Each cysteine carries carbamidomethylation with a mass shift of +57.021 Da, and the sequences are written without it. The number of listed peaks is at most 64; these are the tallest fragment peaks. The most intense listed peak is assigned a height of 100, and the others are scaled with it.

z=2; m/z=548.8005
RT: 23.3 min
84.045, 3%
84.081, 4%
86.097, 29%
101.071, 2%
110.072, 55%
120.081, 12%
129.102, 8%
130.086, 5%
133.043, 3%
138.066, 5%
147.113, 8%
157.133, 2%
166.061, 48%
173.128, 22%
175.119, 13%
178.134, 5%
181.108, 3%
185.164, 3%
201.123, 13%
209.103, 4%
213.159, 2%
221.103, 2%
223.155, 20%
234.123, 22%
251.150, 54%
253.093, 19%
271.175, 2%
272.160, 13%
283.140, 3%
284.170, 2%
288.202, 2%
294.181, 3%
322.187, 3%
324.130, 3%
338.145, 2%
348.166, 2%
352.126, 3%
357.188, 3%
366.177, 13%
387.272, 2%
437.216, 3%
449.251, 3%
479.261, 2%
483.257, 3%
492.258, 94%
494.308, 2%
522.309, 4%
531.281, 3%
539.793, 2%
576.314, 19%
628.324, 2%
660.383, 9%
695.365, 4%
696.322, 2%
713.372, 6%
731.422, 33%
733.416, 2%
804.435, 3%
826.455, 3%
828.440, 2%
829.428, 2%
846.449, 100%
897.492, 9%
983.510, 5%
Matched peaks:
y(1) +R	175.119
y(2) +I	288.202
y(3) +V	387.272
y(5) +LC	660.383
y(6) +A	731.422
y(7) +D	846.449
y(8) +H	983.510
y(8)++	492.258
b(2) +IH	251.150
b(3) +D	366.177
b(4) +A	437.216
y(2)-NH3	271.175
y(5)-NH3++	322.187
y(7)-H2O	828.440
y(7)-NH3	829.428
y(8)-H2O++	483.257
b(3)-H2O	348.166
a(2)	223.155
p-H2O++	539.793
internal-VI-CO	185.164
internal-VI	213.159
internal-HD	253.093
internal-HDA	324.130
imm. L/I	86.097
imm. H	110.072
imm. C(cam)	133.043
Sequence: IHDALCVIR
Reliability: low
Next best: LHDALCVIR - low
Observed mass: 1095.586 Da
Probably co-isolated: SLALHPNAFK, charge 2, m/z 549.31; its peaks: y(1) 147.113, b(2) 201.123, b(3) 272.160, y(2) 294.181, y(4) 479.261, y(5) 576.314, y(6) 713.372, b(8) 804.435, y(7) 826.455, y(8) 897.492

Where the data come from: Species: Homo sapiens. Conditions of this sample: run type: fraction series; strain: MHCC97H; material: cells; health: hepatocellular carcinoma; method: Q Exactive, data-dependent LC-MS/MS; fraction: fraction 10. The spectra were recorded with HCD fragmentation.